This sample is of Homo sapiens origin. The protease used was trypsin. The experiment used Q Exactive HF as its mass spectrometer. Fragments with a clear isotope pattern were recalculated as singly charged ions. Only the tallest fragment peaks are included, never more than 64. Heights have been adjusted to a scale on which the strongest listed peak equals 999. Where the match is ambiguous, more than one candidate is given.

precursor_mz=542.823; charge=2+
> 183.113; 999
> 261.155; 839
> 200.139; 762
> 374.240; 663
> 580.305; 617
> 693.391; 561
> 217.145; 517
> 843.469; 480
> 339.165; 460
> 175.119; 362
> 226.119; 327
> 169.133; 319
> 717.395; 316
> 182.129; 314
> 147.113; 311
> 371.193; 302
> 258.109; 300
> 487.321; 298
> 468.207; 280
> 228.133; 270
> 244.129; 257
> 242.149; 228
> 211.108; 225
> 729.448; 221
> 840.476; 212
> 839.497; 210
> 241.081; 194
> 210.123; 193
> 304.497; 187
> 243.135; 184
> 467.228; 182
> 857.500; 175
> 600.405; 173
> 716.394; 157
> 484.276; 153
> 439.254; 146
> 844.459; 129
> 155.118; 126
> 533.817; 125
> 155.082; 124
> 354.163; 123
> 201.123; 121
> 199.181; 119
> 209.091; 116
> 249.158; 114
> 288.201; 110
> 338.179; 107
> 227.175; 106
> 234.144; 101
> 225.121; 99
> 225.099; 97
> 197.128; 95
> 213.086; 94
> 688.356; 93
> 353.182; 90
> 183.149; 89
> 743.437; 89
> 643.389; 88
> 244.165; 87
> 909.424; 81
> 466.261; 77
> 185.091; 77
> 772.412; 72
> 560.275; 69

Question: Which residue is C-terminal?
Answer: That is lysine (K).

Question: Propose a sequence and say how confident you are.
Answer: QVQELIINK [99%]

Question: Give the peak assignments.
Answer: 147.11: y1, 199.18: int(LI-CO), 200.14: a2, 210.12: b2-H2O, 211.11: b2-NH3, 225.12: int(EL-H2O), 227.18: int(LI), 228.13: b2, 243.14: int(EL), 244.13: y2-NH3, 244.17: y4^2, 258.11: int(QE), 261.16: y2, 338.18: b3-H2O, 339.17: b3-NH3, 353.18: int(QEL-H2O), 371.19: int(QEL), 374.24: y3, 467.23: b4-H2O, 468.21: b4-NH3, 484.28: int(QELI), 487.32: y4, 533.82: prec-H2O^2, 580.31: b5-H2O, 600.41: y5, 693.39: b6-H2O, 729.45: y6, 839.50: y7-H2O, 840.48: y7-NH3, 857.50: y7

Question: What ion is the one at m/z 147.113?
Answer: The peak at m/z 147.113 comes from y1, that is, the last residue (K), charge 1+.

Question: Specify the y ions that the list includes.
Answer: y1, y2, y3, y4, y5, y6 and y7.

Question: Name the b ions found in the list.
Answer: b2.